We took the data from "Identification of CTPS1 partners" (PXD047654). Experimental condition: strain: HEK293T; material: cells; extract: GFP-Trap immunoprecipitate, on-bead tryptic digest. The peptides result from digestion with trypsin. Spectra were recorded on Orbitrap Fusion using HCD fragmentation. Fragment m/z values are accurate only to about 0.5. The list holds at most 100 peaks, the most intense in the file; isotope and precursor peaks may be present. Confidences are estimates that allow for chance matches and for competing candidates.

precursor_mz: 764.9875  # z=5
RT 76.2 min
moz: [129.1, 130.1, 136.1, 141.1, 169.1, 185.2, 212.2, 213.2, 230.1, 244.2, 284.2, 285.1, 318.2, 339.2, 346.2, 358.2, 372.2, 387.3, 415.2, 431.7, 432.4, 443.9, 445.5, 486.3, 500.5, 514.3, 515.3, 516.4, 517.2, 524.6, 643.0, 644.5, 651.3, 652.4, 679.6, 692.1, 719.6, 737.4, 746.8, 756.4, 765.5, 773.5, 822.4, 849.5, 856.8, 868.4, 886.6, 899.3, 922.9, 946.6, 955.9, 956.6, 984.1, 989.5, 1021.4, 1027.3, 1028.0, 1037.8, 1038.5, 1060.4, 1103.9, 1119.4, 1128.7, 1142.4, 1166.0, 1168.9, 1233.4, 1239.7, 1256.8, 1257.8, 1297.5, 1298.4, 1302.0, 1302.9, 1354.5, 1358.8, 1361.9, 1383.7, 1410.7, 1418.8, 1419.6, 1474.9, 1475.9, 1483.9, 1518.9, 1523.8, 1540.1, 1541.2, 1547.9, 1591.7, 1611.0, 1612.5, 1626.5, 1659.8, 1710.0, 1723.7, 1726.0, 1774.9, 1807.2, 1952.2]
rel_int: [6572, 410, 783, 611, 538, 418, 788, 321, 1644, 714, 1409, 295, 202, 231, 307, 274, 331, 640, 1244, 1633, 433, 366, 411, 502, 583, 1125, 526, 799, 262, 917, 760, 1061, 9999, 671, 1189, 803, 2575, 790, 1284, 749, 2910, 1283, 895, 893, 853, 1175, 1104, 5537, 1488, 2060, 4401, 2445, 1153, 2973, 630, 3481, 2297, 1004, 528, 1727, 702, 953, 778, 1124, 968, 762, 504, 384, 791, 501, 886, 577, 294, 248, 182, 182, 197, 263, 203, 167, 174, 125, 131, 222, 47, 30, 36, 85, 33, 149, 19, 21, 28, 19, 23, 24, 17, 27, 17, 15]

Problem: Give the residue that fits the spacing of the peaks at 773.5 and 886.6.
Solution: Measured gap 113.1 versus residue mass 113.1: a match to leucine or isoleucine (L/I).

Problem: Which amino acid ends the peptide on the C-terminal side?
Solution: K = lysine.

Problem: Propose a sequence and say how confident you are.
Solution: TKPADMVIEAYGHGQRTFGENYVQELLEKASNPK
Assignment confidence: very high, 99%

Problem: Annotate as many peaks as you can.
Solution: 244.2: y2, 358.2: y3, 445.5: y4, 516.4: y5, 773.5: y7, 387.3: y7 2+, 886.6: y8, 443.9: y8 2+, 500.5: y9 2+, 1128.7: y10, 1256.8: y11, 849.5: y22 3+, 1302.0: y23 2+, 922.9: y24 3+, 946.6: y25 3+, 989.5: y26 3+, 1027.3: y27 3+, 1142.4: y30 3+, 1166.0: y31 3+, 230.1: b2, 372.2: b7 2+, 129.1: y1-H2O, 756.4: y7-NH3, 1239.7: y11-NH3, 212.2: b2-H2O, 1038.5: b10-H2O, 644.5: y6 or b6, 868.4: y23 3+ or y8-H2O, 136.1: imm Y, 517.2: y5 13C, 1257.8: y11 13C

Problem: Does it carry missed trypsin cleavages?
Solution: 2, after R16 and K29.

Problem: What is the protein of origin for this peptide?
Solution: Pyridoxal phosphate homeostasis protein (PLPBP, O94903), residues 48 to 81.

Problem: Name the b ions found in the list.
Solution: b2 and b7.

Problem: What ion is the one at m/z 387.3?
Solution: That peak, m/z 387.3, is y7 2+: the last 7 residues (EKASNPK), charge 2+.